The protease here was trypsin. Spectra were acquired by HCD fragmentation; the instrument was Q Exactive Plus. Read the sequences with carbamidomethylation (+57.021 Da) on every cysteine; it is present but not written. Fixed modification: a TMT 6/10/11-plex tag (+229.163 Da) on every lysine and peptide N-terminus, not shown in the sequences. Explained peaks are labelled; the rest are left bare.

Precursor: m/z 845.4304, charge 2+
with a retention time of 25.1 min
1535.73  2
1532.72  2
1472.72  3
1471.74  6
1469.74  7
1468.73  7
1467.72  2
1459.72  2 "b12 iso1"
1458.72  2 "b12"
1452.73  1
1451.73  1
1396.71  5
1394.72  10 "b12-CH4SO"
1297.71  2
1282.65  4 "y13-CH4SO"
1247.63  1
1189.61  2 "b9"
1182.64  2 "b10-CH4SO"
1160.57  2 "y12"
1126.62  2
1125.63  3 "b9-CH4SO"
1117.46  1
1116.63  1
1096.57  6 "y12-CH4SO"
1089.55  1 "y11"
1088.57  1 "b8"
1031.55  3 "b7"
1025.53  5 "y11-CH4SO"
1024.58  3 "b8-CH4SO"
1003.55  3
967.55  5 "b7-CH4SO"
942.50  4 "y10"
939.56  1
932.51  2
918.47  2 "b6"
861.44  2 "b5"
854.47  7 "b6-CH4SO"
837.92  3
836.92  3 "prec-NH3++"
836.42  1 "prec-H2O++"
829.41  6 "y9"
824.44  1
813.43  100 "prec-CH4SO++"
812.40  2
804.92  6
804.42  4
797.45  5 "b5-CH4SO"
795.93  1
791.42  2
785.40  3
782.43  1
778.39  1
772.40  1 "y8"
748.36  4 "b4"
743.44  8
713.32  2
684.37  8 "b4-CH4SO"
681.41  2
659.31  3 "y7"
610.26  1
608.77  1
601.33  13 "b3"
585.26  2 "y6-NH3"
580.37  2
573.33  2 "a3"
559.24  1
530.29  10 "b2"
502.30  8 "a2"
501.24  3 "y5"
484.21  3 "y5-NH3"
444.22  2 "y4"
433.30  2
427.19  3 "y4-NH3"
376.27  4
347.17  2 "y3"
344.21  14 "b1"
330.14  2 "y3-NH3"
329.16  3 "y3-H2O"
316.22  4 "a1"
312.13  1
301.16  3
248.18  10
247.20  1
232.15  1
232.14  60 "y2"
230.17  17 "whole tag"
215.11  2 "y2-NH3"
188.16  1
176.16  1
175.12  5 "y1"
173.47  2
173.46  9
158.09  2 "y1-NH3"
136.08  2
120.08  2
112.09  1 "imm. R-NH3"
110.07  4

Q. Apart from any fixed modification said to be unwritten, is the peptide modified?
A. Yep: oxidation on M4 and deamidation on N12.

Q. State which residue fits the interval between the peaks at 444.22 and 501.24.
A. Peak-to-peak difference 57.02; matches glycine (G), residue mass 57.02.

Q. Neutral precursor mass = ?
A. The m/z less the proton mass (1.00728), all multiplied by 2, is 1688.846 Da.

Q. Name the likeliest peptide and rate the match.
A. NWAM[+15.9949]IGLGTGPN[+0.9840]GR
Confidence in the match: 0.99

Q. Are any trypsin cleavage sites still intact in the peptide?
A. None present.